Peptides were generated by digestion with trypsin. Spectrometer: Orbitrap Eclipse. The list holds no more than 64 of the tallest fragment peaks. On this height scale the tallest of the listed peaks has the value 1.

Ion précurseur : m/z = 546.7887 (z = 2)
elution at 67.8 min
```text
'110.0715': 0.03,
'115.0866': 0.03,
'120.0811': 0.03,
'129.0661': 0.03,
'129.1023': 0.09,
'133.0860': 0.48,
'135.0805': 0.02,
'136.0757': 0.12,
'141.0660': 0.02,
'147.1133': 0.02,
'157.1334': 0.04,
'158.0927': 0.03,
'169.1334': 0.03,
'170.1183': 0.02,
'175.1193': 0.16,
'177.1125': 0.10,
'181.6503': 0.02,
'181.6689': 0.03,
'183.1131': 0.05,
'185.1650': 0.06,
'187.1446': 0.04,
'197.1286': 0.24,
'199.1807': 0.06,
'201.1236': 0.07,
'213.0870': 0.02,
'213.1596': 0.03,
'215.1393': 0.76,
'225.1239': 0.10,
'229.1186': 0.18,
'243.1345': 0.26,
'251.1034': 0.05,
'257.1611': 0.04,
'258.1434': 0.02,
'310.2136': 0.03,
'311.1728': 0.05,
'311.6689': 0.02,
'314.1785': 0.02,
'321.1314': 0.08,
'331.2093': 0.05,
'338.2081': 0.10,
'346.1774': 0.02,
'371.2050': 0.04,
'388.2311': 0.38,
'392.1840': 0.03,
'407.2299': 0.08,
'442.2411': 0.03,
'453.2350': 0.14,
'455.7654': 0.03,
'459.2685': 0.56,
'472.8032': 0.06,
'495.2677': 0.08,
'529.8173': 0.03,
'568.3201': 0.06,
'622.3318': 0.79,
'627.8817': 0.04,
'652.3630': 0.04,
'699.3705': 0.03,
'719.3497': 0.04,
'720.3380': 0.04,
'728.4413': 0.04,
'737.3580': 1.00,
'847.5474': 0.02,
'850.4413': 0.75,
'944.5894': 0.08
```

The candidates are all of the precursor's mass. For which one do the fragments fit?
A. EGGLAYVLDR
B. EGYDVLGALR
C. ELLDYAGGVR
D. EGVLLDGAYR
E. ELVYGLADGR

C; ELLDYAGGVR. How many b and y ions match? 1 for A, 1 for B, 9 for C, 1 for D and 3 for E.

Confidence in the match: 99%
Peak annotations: 129.0661: internal AG, 136.0757: imm(Y), 158.0927: y1-NH3, 175.1193: y1, 201.1236: internal LD-CO, 215.1393: a2, 225.1239: b2-H2O, 229.1186: internal LD, 243.1345: b2, 257.1611: y2-NH3, 311.6689: y6++, 331.2093: y3, 338.2081: b3-H2O, 371.2050: y4-NH3, 388.2311: y4, 392.1840: internal LDY, 442.2411: y5-NH3, 453.2350: b4-H2O, 459.2685: y5, 622.3318: y6, 719.3497: y7-H2O, 720.3380: y7-NH3, 737.3580: y7, 850.4413: y8